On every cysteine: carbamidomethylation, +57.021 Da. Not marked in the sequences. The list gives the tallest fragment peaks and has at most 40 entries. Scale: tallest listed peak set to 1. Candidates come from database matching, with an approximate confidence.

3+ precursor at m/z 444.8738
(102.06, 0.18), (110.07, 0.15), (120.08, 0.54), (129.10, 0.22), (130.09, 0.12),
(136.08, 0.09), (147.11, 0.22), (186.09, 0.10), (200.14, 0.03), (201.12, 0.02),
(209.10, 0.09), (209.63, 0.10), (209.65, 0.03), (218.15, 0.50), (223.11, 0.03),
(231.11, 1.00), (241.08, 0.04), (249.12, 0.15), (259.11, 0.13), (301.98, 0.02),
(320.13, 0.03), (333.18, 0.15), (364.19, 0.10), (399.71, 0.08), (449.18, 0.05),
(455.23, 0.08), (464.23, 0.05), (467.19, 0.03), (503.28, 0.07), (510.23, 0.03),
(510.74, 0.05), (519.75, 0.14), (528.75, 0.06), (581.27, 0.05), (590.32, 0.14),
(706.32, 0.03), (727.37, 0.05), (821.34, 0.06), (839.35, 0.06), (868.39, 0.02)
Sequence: EFEEAHSGIN(deam)AK
Reliability: very strong
Share of listed intensity explained: 65%; Backbone bonds with an ion: 9 of 11; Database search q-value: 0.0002; Precursor neutral mass: 1331.600 Da
Identified fragments: 147.11 (y1), 218.15 (y2), 333.18 (y3), 503.28 (y5), 590.32 (y6), 727.37 (y7), 364.19 (y7^2+), 399.71 (y8^2+), 464.23 (y9^2+), 528.75 (y10^2+), 129.10 (y1-H2O), 130.09 (y1-NH3), 200.14 (y2-H2O), 201.12 (y2-NH3), 455.23 (y9-H2O^2+), 519.75 (y10-H2O^2+), 259.11 (b2-H2O), 102.06 (a1), 249.12 (a2), 209.10 (int AH), 467.19 (int EEAH), 110.07 (immonium H), 120.08 (immonium F)

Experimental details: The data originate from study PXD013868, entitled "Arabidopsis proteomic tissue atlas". This sample is of Arabidopsis thaliana origin. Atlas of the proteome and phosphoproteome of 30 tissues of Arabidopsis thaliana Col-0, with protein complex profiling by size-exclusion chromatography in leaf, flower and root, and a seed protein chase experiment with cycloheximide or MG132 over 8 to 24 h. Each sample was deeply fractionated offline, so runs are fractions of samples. Protease for the digest: trypsin. Acquired on Q Exactive HF with HCD.